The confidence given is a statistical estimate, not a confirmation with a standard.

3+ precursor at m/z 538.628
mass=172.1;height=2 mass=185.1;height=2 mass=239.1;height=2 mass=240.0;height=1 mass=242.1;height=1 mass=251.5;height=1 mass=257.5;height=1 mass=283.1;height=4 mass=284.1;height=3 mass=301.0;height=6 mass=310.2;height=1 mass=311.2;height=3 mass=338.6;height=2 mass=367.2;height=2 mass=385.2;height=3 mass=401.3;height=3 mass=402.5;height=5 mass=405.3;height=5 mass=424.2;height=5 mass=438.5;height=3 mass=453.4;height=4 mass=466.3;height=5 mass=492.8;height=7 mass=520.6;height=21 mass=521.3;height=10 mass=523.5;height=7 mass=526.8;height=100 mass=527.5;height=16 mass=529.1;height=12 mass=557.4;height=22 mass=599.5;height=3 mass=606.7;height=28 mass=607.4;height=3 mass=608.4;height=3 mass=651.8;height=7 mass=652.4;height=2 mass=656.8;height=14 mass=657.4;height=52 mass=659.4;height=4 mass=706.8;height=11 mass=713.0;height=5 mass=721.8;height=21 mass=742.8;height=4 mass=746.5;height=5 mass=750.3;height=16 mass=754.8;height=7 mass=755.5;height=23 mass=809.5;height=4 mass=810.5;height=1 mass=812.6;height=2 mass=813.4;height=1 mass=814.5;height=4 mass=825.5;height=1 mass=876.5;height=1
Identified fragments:
- y8++, 492.8
- y9++, 557.4
- y10++, 606.7
- y11++, 657.4
- y12++, 721.8
- y13++, 750.3
- b3, 301.0
- b3-H2O, 283.1
- b4-NH3, 385.2
- b13-H2O++ or b13-NH3++, 706.8
Candidate: NGETVEIEIDK(+8)GK(+8)R(+10)
Assignment confidence: 0.99
Other possibilities: none close
PTMs: a heavy SILAC label on K11, a heavy SILAC label on K13 and a heavy SILAC label on R14; Calculated monoisotopic mass: 1612.8631 Da; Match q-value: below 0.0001; Protein: Pyruvate carboxylase (pycA, A0A0H3JRU9); Position in protein: 1012-1025; Organism: Staphylococcus aureus; Stretches of unproven order: I7-R14

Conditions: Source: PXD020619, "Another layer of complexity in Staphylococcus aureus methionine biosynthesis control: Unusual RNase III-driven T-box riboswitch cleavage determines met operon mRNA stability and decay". The sample derives from Staphylococcus aureus subsp. aureus str. Newman. The sample: strain: Newman; material: cells; medium: chemically defined medium without methionine; treatment: methionine addition after methionine deprivation; dose: 10 mM methionine. Digested with trypsin. Low-resolution MS/MS; allow 0.5 m/z on fragment masses.